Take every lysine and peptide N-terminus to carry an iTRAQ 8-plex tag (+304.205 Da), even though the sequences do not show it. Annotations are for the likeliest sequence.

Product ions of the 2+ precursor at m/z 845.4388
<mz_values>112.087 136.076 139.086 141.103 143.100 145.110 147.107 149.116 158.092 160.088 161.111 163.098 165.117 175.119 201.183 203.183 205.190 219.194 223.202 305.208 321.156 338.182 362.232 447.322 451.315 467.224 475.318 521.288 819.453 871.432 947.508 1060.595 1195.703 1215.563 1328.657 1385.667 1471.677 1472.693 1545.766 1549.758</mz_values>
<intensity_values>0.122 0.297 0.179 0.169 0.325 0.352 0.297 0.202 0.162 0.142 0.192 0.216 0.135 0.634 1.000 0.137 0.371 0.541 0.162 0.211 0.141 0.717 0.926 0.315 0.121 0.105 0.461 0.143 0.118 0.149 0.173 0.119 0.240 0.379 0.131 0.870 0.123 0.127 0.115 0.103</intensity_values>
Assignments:
112.087	imm. R-NH3
136.076	imm. Y
158.092	y1-NH3
175.119	y1
321.156	y2-NH3
338.182	y2
362.232	b1
447.322	a2
467.224	y3
475.318	b2
819.453	b5
871.432	y6
947.508	b6
1060.595	b7
1215.563	y9
1328.657	y10
Best candidate: GISQEQLYEYR
Conf.: almost certain
Precursor mass error: -2.7 ppm; Backbone bonds with an ion: 8 of 10; Stretches of unproven order: S3-E5

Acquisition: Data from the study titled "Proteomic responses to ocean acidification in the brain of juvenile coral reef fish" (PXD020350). Sample species: Acanthochromis polyacanthus. Sample conditions: material: whole brain; time: juvenile, 5 weeks old; extract: protein, tryptic peptides, SCX fractionated; mixed channels: control and elevated CO2 (short-term, long-term, inter-generational) for sensitive and tolerant parental phenotypes. The proteins underwent trypsin digestion. Data acquired on Q Exactive HF.